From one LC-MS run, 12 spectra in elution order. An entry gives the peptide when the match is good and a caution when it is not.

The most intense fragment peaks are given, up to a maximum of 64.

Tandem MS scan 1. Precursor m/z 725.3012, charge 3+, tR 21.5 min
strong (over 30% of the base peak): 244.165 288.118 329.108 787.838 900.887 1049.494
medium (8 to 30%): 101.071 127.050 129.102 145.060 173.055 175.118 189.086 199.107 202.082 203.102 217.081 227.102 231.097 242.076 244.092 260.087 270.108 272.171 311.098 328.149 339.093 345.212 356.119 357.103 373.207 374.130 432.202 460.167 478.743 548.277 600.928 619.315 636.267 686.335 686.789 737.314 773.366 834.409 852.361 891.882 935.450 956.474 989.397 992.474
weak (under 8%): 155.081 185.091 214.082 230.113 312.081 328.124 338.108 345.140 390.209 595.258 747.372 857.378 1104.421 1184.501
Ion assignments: y2 244.165 | y3 345.212 | y6 686.335 | y7 773.366 | y11 1184.501 | y12(2+) 636.267 | y13(2+) 686.789 | y14(2+) 737.314 | y15(2+) 787.838 | y16(2+) 852.361 | y17(2+) 900.887 | b2 173.055 | b3 260.087 | b4 374.130 | y1-H2O 129.102 | y17-H2O(2+) 891.882 | b3-H2O 242.076 | b4-H2O 356.119 | b4-NH3 357.103 | a2 145.060 | internal SP 185.091 | internal TS 189.086 | internal TP 199.107 | internal SN 202.082 | internal TT 203.102 | internal DT 217.081 | internal PE 227.102 | internal ET 231.097 | internal PET 328.149
Peptide matches:
1. N(+0.98)GSNPETTTSGGC(+57.02)HSPEDTPK: near certain, 99%

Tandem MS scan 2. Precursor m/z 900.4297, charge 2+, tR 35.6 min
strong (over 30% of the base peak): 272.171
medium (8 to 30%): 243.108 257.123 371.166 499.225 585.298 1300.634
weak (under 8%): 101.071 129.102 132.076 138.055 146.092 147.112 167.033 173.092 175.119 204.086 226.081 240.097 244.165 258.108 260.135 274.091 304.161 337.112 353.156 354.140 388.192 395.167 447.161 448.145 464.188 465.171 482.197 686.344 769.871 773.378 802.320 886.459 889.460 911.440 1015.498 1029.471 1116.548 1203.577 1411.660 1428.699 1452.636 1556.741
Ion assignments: y1 175.119 | y2 272.171 | y5 585.298 | y6 686.344 | y7 773.378 | y8 886.459 | y9 1015.498 | y10 1116.548 | y11 1203.577 | y12 1300.634 | y13 1428.699 | y14 1556.741 | b2 243.108 | b3 371.166 | b4 499.225 | y13-NH3 1411.660 | y14-H2O(2+) 769.871 | b2-NH3 226.081 | b3-H2O 353.156 | b3-NH3 354.140 | b4-NH3 482.197 | internal QQ 257.123 | imm. Q 101.071
Peptide matches:
1. NQQQPSTELSTPTDPR with an M+1 precursor: very likely, 90%

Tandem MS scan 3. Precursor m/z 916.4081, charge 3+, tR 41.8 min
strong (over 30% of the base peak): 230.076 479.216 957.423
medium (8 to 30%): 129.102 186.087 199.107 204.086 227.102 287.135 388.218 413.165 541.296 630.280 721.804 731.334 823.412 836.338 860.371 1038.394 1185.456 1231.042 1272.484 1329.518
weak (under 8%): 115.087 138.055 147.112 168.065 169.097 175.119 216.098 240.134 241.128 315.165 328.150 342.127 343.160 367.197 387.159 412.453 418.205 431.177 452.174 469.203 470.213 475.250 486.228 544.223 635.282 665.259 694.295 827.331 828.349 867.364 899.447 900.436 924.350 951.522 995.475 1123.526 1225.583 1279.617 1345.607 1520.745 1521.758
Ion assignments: y1 175.119 | y3 418.205 | y5 630.280 | y6 731.334 | y7 860.371 | y8 957.423 | y8(2+) 479.216 | y22(2+) 1231.042 | b2 186.087 | b3 287.135 | y8-H2O(2+) 470.213 | internal PET 328.150 | internal DSDI 431.177
Peptide matches:
1. ANTPDSDITEKTEDSSVPETPDNER: very likely, 90%

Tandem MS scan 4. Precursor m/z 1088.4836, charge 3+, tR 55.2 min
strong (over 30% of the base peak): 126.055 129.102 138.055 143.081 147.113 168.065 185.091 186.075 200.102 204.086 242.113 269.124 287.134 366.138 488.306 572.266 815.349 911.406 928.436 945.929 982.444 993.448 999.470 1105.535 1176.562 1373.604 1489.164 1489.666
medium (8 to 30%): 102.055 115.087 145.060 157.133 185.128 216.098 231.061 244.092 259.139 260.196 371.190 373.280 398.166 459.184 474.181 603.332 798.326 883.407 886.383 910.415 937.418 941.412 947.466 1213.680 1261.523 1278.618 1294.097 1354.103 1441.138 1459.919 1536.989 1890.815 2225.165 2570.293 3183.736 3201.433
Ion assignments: y1 147.113 | y2 260.196 | y3 373.280 | y4 488.306 | y5 603.332 | y8 947.466 | y10 1105.535 | y11 1176.562 | y18(2+) 945.929 | y28(2+) 1489.164 | b2 143.081 | b3 200.102 | b4 287.134 | b14 1373.604 | y1-H2O 129.102 | y18-NH3(2+) 937.418 | b4-H2O 269.124 | b19-H2O(2+) 941.412 | a2 115.087 | a4 259.139 | internal AGS 216.098 | internal GSP 242.113 | internal PGQD 398.166 | internal PSSSD 474.181 | imm. E 102.055 | y28(2+) M+1 1489.666
Peptide matches:
1. AAGSPSSSDQDEKLPGQDESTAGTSEQN(+0.98)DILK: very likely, 90%

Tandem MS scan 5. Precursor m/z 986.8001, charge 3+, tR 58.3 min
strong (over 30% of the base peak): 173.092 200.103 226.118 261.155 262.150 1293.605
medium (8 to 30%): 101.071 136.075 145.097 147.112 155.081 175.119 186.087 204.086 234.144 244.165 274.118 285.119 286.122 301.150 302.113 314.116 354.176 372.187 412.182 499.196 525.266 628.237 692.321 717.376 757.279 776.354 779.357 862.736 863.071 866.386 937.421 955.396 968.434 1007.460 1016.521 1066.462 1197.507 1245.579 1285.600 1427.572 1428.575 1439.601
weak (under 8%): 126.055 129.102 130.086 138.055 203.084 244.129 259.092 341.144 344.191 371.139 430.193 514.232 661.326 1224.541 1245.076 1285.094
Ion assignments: y1 147.112 | y2 244.165 | y6 717.376 | y9 1016.521 | y23(2+) 1245.076 | y24(2+) 1293.605 | b2 173.092 | b3 244.129 | b4 372.187 | y1-H2O 129.102 | y1-NH3 130.086 | y24-NH3(2+) 1285.094 | b2-H2O 155.081 | b3-H2O 226.118 | b4-H2O 354.176 | b8-NH3 779.357 | b10-NH3 937.421 | b11-NH3 1066.462 | a2 145.097 | a4 344.191 | internal TAQ 301.150 | imm. Q 101.071 | y23(2+) M+1 1245.579 | y24-NH3(2+) M+1 1285.600
Peptide matches:
1. ATAQPPTETGESSQAEENIEAVDETKPK with an M+1 precursor: very likely, 90%

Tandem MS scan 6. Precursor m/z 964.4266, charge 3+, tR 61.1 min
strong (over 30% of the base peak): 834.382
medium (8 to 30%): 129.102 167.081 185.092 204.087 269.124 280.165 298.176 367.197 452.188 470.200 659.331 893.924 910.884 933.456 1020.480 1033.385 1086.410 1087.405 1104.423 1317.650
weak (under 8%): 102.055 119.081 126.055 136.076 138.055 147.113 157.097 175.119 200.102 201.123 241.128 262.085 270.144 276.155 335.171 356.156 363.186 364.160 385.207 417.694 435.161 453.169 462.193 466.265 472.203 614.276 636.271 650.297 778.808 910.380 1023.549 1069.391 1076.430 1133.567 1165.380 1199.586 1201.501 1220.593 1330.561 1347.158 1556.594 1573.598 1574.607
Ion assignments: y1 147.113 | y2 276.155 | y3 363.186 | y6 650.297 | y8 834.382 | y8(2+) 417.694 | y9 933.456 | y10 1020.480 | y11 1133.567 | y12 1220.593 | y13 1317.650 | y13(2+) 659.331 | y18(2+) 893.924 | b2 185.092 | b3 298.176 | b4 385.207 | b6 614.276 | b10 1033.385 | b11 1104.423 | y1-H2O 129.102 | b2-H2O 167.081 | b3-H2O 280.165 | b4-H2O 367.197 | b11-H2O 1086.410 | b11-NH3 1087.405 | b16-NH3 1556.594 | a2 157.097 | a11 1076.430 | internal IS 201.123 | internal PGN 269.124 | internal PGNS 356.156 | internal PGNSN 470.200 | internal PSSAE 472.203 | imm. E 102.055
Peptide matches:
1. SPISDNSGC(+57.02)DAPGNSNPSLSVPSSAESEK with an M+1 precursor: very likely, 90%

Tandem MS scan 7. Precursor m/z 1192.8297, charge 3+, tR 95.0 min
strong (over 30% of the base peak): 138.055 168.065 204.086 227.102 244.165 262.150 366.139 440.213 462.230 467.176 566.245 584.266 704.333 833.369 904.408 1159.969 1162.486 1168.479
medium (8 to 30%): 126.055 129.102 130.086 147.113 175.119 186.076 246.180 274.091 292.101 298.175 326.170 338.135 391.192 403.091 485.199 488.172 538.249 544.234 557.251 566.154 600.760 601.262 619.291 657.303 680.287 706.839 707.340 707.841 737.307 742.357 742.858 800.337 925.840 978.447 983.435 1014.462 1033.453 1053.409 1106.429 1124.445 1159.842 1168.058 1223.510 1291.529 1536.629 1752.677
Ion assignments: y1 175.119 | y2 262.150 | y3 391.192 | y4 462.230 | y6 704.333 | y7 833.369 | y8 904.408 | y9 1033.453 | y10 1162.486 | y11 1291.529 | y13 1536.629 | y15 1752.677 | y21(2+) 1168.479 | b5 584.266 | y21-NH3(2+) 1159.969 | b3-H2O 338.135 | b4-H2O 467.176 | b5-H2O 566.245 | b6-H2O 680.287 | b7-H2O 737.307 | b11-H2O 1053.409 | b12-H2O 1124.445 | b13-H2O 1223.510 | internal EP 227.102 | internal PEV 326.170 | internal PEVN 440.213 | internal PSGNE 485.199
Peptide matches:
1. Q(+0.98)EPEVNGGSGDAVPSGNEVSENMEEEAENQAESR: toss-up, 50%
2. QEPEVN(+0.98)GGSGDAVPSGNEVSENMEEEAENQAESR: long shot, 35%

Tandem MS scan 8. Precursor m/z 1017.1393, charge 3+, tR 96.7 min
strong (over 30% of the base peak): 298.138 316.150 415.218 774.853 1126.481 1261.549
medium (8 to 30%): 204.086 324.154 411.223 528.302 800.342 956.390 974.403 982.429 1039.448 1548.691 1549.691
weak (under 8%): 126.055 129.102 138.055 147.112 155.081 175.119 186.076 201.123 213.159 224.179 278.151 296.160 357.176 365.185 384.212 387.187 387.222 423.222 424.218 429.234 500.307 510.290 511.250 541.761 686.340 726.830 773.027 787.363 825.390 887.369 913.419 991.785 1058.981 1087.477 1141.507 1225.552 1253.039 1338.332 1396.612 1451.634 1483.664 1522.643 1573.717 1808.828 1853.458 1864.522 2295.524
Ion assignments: y1 147.112 | y2 278.151 | y3 365.185 | y9 982.429 | y10 1039.448 | y11 1126.481 | y12 1225.552 | y14 1451.634 | y15 1548.691 | y15(2+) 774.853 | y25(2+) 1261.549 | b3 316.150 | b4 415.218 | b5 528.302 | y1-H2O 129.102 | y25-NH3(2+) 1253.039 | b3-H2O 298.138 | b5-H2O 510.290 | a4 387.222 | a5 500.307 | internal GP 155.081 | internal SL 201.123 | internal LV 213.159 | internal PPT 296.160 | internal PPE 324.154 | internal PPEV 423.222 | internal PPTQ 424.218 | internal PPTQS 511.250 | y15 M+1 1549.691
Peptide matches:
1. DSLVLPPTQSSSDSSPPEVSGPSSSQMSMK: very likely, 90%

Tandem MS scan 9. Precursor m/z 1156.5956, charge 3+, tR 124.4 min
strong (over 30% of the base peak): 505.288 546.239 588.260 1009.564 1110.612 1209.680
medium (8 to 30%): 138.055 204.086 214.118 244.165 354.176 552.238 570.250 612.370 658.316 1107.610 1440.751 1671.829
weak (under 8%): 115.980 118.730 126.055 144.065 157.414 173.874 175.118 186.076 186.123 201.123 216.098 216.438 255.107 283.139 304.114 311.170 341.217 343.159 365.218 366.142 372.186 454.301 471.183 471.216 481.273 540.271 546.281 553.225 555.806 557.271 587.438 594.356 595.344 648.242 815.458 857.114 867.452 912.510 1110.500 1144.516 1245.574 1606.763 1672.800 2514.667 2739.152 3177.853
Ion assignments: y2 244.165 | y5 546.281 | y8 815.458 | y9 912.510 | y10 1009.564 | y10(2+) 505.288 | y11 1110.612 | y11(2+) 555.806 | y12 1209.680 | b2 214.118 | b6 588.260 | b11 1144.516 | b12 1245.574 | b3-H2O 283.139 | b6-H2O 570.250 | a2 186.123 | internal TV 201.123 | internal NT 216.098 | internal SES 304.114 | internal PVN 311.170 | internal PPAV 365.218 | internal PPSFQ 557.271 | internal PPSFQT 658.316
Peptide matches:
1. NVSESAPPSFQTPVNTVSSTNLVTPPAVVSSQPK with an M+1 precursor: likely, 65%
2. NVSESAPPSFQTPVN(+0.98)TVSSTNLVTPPAVVSSQPK: long shot, 15%
3. NVSESAPPSFQTPVNTVSSTN(+0.98)LVTPPAVVSSQPK: long shot, 10%

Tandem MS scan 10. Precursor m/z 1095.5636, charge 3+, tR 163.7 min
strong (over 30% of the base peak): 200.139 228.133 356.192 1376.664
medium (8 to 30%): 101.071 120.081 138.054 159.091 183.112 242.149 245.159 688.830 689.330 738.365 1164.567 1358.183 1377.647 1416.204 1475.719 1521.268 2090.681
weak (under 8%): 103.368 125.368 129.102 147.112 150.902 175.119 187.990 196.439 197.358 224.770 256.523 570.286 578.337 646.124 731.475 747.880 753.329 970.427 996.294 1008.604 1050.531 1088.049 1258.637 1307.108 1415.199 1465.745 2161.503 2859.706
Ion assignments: y1 175.119 | y5 578.337 | y9 1050.531 | y10 1164.567 | y12 1376.664 | y12(2+) 688.830 | y13 1475.719 | y13(2+) 738.365 | y25(2+) 1415.199 | b2 228.133 | b3 356.192 | b5 570.286 | a2 200.139 | internal IQ 242.149 | imm. Q 101.071 | imm. F 120.081 | imm. W 159.091 | y12(2+) M+1 689.330
Peptide matches:
1. NIQVDEANLLTWQGLIVPDNPPYDKGAFR with an M+1 precursor: likely, 80%
2. NIQVDEANLLTWQ(+0.98)GLIVPDNPPYDKGAFR: long shot, 5%

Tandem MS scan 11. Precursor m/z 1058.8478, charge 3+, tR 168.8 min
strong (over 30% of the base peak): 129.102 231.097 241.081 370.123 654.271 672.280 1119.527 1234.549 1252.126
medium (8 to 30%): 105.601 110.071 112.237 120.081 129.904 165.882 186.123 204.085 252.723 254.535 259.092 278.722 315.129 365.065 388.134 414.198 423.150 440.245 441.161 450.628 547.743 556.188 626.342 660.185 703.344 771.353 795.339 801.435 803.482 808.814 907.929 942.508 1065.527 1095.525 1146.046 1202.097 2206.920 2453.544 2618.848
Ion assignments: y6 795.339 | y9 1119.527 | y10 1234.549 | y19(2+) 1095.525 | y20(2+) 1146.046 | y22(2+) 1252.126 | b2 259.092 | b3 388.134 | b6 672.280 | b7 771.353 | y1-H2O 129.102 | b2-H2O 241.081 | b3-H2O 370.123 | b4-H2O 441.161 | b5-NH3 556.188 | b6-H2O 654.271 | a2 231.097 | internal EAN 315.129 | internal EANV 414.198 | imm. H 110.071
Peptide matches:
1. EEEANVVLTGTVEEILN(+0.98)VDPVQHTYSC(+57.02)K: likely, 75%
2. EEEANVVLTGTVEEILNVDPVQHTYSC(+57.02)K with an M+1 precursor: long shot, 15%

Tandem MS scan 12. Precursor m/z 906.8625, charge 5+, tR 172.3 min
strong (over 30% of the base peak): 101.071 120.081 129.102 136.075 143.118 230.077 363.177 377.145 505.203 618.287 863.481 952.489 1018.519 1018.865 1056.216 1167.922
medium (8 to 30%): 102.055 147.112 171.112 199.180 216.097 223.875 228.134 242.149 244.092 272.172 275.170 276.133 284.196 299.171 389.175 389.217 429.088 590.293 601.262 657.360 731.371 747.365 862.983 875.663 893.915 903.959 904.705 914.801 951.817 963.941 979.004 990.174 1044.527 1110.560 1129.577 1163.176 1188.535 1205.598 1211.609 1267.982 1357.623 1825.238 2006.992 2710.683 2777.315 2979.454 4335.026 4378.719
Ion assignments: y1 147.112 | y2 275.170 | y15(2+) 862.983 | y25(3+) 951.817 | y27(3+) 1018.519 | y28(3+) 1056.216 | y29(3+) 1110.560 | y30(3+) 1129.577 | y31(3+) 1167.922 | b2 230.077 | b3 377.145 | b4 505.203 | b5 618.287 | b6 731.371 | y1-H2O 129.102 | b5-NH3 601.262 | a5 590.293 | internal LIG 284.196 | internal GIQ 299.171 | internal FQL 389.217 | imm. Q 101.071 | imm. E 102.055 | imm. F 120.081 | imm. Y 136.075
Peptide matches:
1. NDFQLIGIQDGYLSLLQDSGEVREDLRLPEGDLGKEIEQK: very likely, 90%

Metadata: Species sampled: Homo sapiens. The sample was digested using trypsin. Fragmentation method: HCD.